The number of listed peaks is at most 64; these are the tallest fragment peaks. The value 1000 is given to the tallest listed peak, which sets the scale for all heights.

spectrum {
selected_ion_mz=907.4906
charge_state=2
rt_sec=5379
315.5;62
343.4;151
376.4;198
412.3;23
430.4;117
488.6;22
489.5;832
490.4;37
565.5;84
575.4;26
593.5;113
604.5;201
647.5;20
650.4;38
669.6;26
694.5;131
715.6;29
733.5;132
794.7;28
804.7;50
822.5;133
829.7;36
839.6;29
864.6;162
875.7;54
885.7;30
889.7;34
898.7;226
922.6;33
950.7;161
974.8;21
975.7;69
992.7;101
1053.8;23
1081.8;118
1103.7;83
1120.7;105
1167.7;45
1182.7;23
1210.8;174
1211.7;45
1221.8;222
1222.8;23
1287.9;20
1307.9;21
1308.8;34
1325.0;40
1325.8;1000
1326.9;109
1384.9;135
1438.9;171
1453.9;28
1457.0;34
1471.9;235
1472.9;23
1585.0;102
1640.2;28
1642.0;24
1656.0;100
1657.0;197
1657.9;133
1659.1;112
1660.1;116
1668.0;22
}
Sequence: [TMT6plex]-LSYTQQMEDLK[TMT6plex] (99%)
Calculated mass: 1812.9697 Da; Mass error: -1.7 ppm; Cleavages seen: 10 of 10; Source protein: Myosin-6 (Myh6, Q02566); Protein positions: 1308-1318; Protein's organism: Mus musculus; Measured neutral mass: 1812.967 Da; Order taken from the database: none
Peaks accounted for: b9 (1325.8), y2 (489.5), y10 (1471.9), p-H2O^2 (898.7), y8 (1221.8), y3 (604.5), y1 (376.4), b8 (1210.8), b10 (1438.9), y5 (864.6), b6 (950.7), b1 (343.4), y9 (1384.9), b5 (822.5), y4 (733.5), b4 (694.5), b7 (1081.8), b2 (430.4), b3 (593.5), b9 13C (1326.9), y7 (1120.7), y6 (992.7), a3 (565.5), y7-NH3 (1103.7), y6-NH3 (975.7), a1 (315.5), b5-H2O (804.7), b8 13C (1211.7), y2 13C (490.4), b9-NH3 (1308.8), a6 (922.6), y4-H2O (715.6), y10-H2O (1453.9), a5 (794.7), b3-H2O (575.4), y8 13C (1222.8), b2-H2O (412.3), a8 (1182.7), y10 13C (1472.9), a7 (1053.8), b9-H2O (1307.9)

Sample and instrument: The sample under study is from Mus musculus. The sample: strain: Diversity Outbred; material: heart; mixed in run: 10 mice of ages 6, 12 and 18 months, both sexes. Enzymatic digestion was performed using trypsin. The instrument in this experiment was Orbitrap Fusion; ions were fragmented by CID. MS2 resolution: low (0.5 m/z tolerance).